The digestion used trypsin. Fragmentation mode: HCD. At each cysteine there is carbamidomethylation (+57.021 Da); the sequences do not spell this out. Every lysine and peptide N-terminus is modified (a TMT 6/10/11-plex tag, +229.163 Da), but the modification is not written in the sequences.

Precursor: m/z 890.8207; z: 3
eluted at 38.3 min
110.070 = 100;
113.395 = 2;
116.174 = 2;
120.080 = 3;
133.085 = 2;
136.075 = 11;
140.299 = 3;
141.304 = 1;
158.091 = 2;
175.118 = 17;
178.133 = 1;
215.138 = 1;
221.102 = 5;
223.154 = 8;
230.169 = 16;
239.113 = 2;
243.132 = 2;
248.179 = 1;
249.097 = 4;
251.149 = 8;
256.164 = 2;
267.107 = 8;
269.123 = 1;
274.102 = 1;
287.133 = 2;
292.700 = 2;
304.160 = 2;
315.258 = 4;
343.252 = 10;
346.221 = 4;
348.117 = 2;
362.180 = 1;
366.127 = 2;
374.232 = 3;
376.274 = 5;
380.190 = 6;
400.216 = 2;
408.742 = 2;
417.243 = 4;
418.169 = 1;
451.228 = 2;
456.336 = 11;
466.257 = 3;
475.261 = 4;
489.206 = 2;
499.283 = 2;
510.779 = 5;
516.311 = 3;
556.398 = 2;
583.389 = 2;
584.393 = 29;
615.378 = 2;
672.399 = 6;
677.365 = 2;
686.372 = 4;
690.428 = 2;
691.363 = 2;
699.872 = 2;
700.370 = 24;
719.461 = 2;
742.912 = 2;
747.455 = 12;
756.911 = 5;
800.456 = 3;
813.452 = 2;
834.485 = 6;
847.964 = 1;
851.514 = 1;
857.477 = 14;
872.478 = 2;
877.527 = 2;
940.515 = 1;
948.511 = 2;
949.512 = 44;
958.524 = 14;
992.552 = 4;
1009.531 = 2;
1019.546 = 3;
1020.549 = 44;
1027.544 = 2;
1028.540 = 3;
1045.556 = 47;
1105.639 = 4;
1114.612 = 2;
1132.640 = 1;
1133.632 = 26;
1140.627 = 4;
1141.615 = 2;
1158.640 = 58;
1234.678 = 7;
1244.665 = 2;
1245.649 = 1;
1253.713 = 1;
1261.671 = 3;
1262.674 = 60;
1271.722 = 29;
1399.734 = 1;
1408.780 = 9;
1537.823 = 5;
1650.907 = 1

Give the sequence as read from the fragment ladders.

Neutral mass 2669.440 Da (precursor m/z 890.8207, 3+).

Beginning at water plus a proton (19.018), read the y ions from the C-terminus:
y1 175.118: +156.100 = R
y2 304.160: +129.042 = E
y3 417.243: +113.083 = L/I
y4 516.311: +99.068 = V
y5 615.378: +99.067 = V
y6 672.399: +57.021 = G
y7 800.456: +128.057 = Q
y8 857.477: +57.021 = G
y9 958.524: +101.047 = T
y10 1045.556: +87.032 = S
y11 1158.640: +113.084 = L/I
y12 1271.722: +113.082 = L/I
y13 1408.780: +137.058 = H
y14 1537.823: +129.043 = E
y15 1650.907: +113.084 = L/I
From the last y ion up to MH+: 1019.54 = a gap (residues unknown)

Take a proton (1.007) as the start and read the b series from the N-terminus:
b1 343.252: +342.245 = L/I with the terminal +229.16
b2 456.336: +113.084 = L/I
b3 584.393: +128.057 = Q
b4 747.455: +163.062 = Y
b5 834.485: +87.030 = S
b6 949.512: +115.027 = D
b7 1020.549: +71.037 = A
b8 1133.632: +113.083 = L/I
b9 1262.674: +129.042 = E
b10 1399.734: +137.060 = H

The peptide LLQYSDALEHLLSTGQGVVLER is the match, with a theoretical mass of 2669.459 Da. The ladders do not distinguish L from I.

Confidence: very strong
Assignments:
110.070 → Imm-H
1262.674 → b9+
1158.640 → y11+
1045.556 → y10+
949.512 → b6+
1020.549 → b7+
1271.722 → y12+
584.393 → b3+
1133.632 → b8+
700.370 → b10++
175.118 → y1+
230.169 → tag ion
958.524 → y9+
857.477 → y8+
747.455 → b4+
456.336 → b2+
136.075 → Imm-Y
343.252 → b1+
1408.780 → y13+
251.149 → int. HL
267.107 → int. EH
223.154 → int. HL-CO
1234.678 → a9+
672.399 → y6+
834.485 → b5+
380.190 → int. LEH
756.911 → b11++
1537.823 → y14+
249.097 → int. EH-H2O
315.258 → a1+
1140.627 → y11-H2O+
1105.639 → a8+
992.552 → a7+
417.243 → y3+
516.311 → y4+
1028.540 → b17++
800.456 → y7+
287.133 → y2-NH3+
813.452 → b12++
719.461 → a4+
1027.544 → y10-H2O+
348.117 → int. YSD-H2O
366.127 → int. YSD
243.132 → int. LE
304.160 → y2+
691.363 → b10-H2O++
400.216 → y3-NH3+
451.228 → int. ALEH
158.091 → y1-NH3+
556.398 → a3+
1244.665 → b9-H2O+
239.113 → int. EH-CO
256.164 → int. GVV
615.378 → y5+
1141.615 → y11-NH3+
499.283 → y4-NH3+
362.180 → int. LEH-H2O
940.515 → y9-H2O+
847.964 → b13-H2O++
1399.734 → b10+
215.138 → int. LE-CO
1253.713 → y12-H2O+
1650.907 → y15+
274.102 → int. SDA
1245.649 → b9-NH3+